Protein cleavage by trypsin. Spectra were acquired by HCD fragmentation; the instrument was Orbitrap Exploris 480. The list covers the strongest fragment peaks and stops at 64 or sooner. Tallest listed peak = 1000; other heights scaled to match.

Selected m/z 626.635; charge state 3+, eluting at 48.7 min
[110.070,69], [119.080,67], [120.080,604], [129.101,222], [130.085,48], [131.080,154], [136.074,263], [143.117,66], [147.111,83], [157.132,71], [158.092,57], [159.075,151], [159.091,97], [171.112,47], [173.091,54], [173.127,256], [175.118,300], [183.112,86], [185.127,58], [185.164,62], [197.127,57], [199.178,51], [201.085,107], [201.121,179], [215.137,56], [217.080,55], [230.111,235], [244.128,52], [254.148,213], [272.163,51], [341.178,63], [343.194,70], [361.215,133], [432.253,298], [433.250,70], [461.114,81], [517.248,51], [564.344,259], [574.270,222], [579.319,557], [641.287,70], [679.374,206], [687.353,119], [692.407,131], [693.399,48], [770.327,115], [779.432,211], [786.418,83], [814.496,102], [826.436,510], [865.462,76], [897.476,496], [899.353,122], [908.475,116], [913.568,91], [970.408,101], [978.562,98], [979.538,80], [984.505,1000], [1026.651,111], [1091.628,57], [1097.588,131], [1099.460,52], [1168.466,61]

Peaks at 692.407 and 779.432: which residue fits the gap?
Between the peaks lies a gap of 87.025, matching serine (S), for which the residue mass is 87.032.

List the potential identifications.
KDYYAEEAESLFASVR
Confidence: confident, 99%

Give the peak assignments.
175.12 [y1]; 361.22 [y3]; 432.25 [y4]; 579.32 [y5]; 692.41 [y6]; 779.43 [y7]; 908.48 [y8]; 244.13 [b2]; 641.29 [b5]; 770.33 [b6]; 970.41 [b8]; 1099.46 [b9]; 158.09 [y1-NH3]; 1168.47 [b10-H2O]; 120.08 [imm F]; 136.07 [imm Y]

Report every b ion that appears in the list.
b2, b5, b6, b8 and b9.

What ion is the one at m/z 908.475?
The annotation at m/z 908.475 is y8, which stands for the last 8 residues (ESLFASVR), charge 1+.

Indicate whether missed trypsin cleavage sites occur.
The number of missed sites is 1: after K1.